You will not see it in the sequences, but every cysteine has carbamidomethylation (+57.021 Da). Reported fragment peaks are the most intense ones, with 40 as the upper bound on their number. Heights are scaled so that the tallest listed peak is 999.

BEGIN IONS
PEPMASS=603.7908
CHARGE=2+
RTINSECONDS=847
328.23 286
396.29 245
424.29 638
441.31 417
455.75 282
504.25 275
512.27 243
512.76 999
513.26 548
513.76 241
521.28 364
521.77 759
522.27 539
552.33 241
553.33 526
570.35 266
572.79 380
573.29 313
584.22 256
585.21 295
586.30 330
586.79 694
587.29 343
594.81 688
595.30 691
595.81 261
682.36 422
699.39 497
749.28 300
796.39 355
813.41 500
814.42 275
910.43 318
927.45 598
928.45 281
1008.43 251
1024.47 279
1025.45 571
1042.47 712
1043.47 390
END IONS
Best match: QKAIEENNNF (prob. 0.90); else QKALEENNNF (prob. 0.10)
Theoretical neutral mass: 1205.5677 Da
Mass error: -0.5 ppm
Intensity explained: 29%
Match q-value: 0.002
Neutral mass: 1205.567 Da
Order not shown by the fragments: Q1-A3, N9-F10
Explained peaks, taking the likeliest candidate: {"b3": 328.23, "b4": 441.31, "b5": 570.35, "b6": 699.39, "b7": 813.41, "b8": 927.45, "b4-NH3": 424.29, "b5-H2O": 552.33, "b9-NH3": 1024.47, "parent-H2O^2+": 594.81, "b7 iso1": 814.42, "b8 iso1": 928.45}

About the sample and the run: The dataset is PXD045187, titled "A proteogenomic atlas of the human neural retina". Source organism: Homo sapiens. Sample details: material: neural retina; clinical group: healthy (no visual impairment). The enzyme used for digestion was chymotrypsin. The data come from timsTOF Pro 2. Expect fragment mass errors of up to 0.5 m/z.